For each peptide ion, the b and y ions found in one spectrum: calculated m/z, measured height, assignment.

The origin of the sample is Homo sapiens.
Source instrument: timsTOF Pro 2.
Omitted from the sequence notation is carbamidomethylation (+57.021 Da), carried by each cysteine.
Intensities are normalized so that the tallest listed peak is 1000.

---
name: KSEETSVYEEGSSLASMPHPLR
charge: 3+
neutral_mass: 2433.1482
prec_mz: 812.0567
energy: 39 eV
x: [310.187,385.256,454.742,474.219,511.284,522.315,619.367,626.827,662.299,750.408,761.368,837.440,886.935,908.477,924.431,1021.561,1053.474,1108.593,1413.602]
i: [448,919,322,287,1000,724,115,632,253,414,402,839,828,115,253,356,310,644,586]
ann: ["y5^2","y3","y8^2","b4","y9^2","y4","y5","y12^2","b6","y6","b7","y7","y16^2","y8","b8","y9","b9","y10","b13"]

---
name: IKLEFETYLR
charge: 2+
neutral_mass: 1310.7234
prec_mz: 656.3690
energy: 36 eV
x: [288.203,355.270,552.314,681.357,828.425,957.468,1070.552,1198.647]
i: [103,495,938,526,691,598,1000,649]
ann: ["y2","b3","y4","y5","y6","y7","y8","y9"]

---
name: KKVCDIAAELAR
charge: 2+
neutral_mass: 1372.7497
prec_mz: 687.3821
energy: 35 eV
x: [516.296,559.320,630.357,631.323,743.441,858.468,1018.499,1117.567]
i: [267,289,267,1000,267,689,511,1000]
ann: ["b4","y5","y6","b5","y7","y8","y9","y10"]

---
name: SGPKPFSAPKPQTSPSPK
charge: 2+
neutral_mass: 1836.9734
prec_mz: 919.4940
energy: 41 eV
x: [370.208,428.250,614.330,701.362,772.399,841.441,869.452,1066.589,1224.658,1468.779]
i: [1000,537,478,358,164,836,209,164,164,164]
ann: ["b4","y4","b6","b7","b8","y8","b9","y10","y12","y14"]

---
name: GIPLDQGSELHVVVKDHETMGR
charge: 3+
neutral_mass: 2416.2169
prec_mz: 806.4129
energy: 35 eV
x: [423.182,464.229,536.764,586.298,593.271,624.335,635.832,681.357,704.362,722.893,730.330,825.425,845.357,868.941,897.431,897.452,961.481,973.452,1018.995,1075.537,1124.063,1171.589,1407.716]
i: [1000,146,720,366,268,305,342,293,281,415,390,512,134,488,671,549,342,561,939,780,695,293,244]
ann: ["y7^2","y4","y9^2","y10^2","y5","b6","y11^2","b7","y12^2","b14^2","y6","y14^2","y7","y15^2","b9","y16^2","y17^2","y8","y18^2","y19^2","y20^2","y10","y12"]

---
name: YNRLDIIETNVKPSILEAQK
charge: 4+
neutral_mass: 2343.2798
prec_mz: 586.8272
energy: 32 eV
x: [346.208,475.251,507.303,588.335,662.326,664.383,728.904,775.410,885.504,888.494,1013.599,1112.667]
i: [660,606,245,234,968,776,128,277,575,1000,606,532]
ann: ["y3","y4","y9^2","y5","b5","y12^2","y13^2","b6","y8","b7","y9","y10"]

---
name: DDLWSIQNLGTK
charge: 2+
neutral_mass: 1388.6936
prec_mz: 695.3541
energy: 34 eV
x: [231.061,305.182,344.145,418.266,530.225,532.309,660.367,773.452,860.484,1046.563,1142.548]
i: [500,967,689,456,300,389,267,478,1000,578,133]
ann: ["b2","y3","b3","y4","b4","y5","y6","y7","y8","y9","b10"]

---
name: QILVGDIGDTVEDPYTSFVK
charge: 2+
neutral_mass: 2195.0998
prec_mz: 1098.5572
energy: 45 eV
x: [242.150,355.234,454.302,480.282,511.324,581.329,626.351,739.435,796.456,841.445,911.483,956.472,1085.515,1111.599,1184.583,1240.642,1285.631,1355.669,1400.658,1457.679,1570.764,1615.785,1685.791]
i: [420,296,1000,605,161,556,580,284,271,309,593,296,346,457,667,506,383,136,296,654,123,148,309]
ann: ["b2","b3","b4","y4","b5","y5","b6","b7","b8","y7","b9","y8","y9","b11","y10","b12","y11","b13","y12","y13","y14","b15","y15"]

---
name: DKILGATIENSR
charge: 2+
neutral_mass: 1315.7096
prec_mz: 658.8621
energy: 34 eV
x: [357.213,376.194,470.297,505.237,527.319,618.321,719.368,790.405,847.427,960.511,1073.595]
i: [747,609,287,598,322,552,149,368,552,1000,126]
ann: ["b3","y3","b4","y4","b5","y5","y6","y7","y8","y9","y10"]

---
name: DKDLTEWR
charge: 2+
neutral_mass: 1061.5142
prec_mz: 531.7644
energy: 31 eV
x: [359.156,361.198,490.241,591.289,704.373,819.400]
i: [396,362,333,1000,396,443]
ann: ["b3","y2","y3","y4","y5","y6"]

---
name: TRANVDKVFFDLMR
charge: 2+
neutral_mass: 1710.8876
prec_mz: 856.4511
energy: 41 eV
x: [419.243,657.331,681.339,1031.563,1055.571,1178.632,1293.659,1383.709,1537.783]
i: [1000,138,126,115,287,644,667,115,253]
ann: ["y3","b6","y5","b9","y8","b10","b11","y11","b13"]